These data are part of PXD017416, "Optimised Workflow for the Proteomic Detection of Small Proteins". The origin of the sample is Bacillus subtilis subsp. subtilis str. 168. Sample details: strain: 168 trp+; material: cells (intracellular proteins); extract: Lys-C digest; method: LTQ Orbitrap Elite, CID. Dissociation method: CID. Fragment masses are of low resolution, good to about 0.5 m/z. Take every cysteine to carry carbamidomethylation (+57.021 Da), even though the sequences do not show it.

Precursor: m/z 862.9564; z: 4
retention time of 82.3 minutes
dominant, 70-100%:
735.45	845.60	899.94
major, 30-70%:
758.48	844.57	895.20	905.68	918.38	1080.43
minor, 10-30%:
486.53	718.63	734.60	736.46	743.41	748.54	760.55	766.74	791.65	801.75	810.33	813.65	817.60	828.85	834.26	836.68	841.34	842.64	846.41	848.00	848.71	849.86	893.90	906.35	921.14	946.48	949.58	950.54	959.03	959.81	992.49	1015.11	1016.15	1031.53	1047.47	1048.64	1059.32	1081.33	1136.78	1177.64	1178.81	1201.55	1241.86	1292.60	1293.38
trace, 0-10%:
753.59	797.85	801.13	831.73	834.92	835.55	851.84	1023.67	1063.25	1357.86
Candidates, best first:
* RTDVLESRIYNIASAVQGGQIEVTIPEYAGAK (confidence 0.90)
Modifications: none
Monoisotopic mass: 3447.7998 Da
Share of listed intensity explained: 46%
Protein match: Putative uncharacterized protein YdcP (ydcP, P96633)
Location: 36-67
Assigned peaks: 735.45 [y7] | 736.46 [y7 13C] | 758.48 [b21^3] | 766.74 [b13^2] | 845.60 [b15^2] | 848.71 [y8] | 849.86 [y8 13C] | 895.20 [b16^2] | 905.68 [b25^3] | 949.58 [y9] | 950.54 [y9 13C] | 959.03 [b17^2] | 959.81 [y19^2] | 1048.64 [y10] | 1080.43 [b20^2] | 1136.78 [b21^2] | 1177.64 [y11] | 1178.81 [y11 13C] | 1201.55 [b22^2] | 1357.86 [b25^2]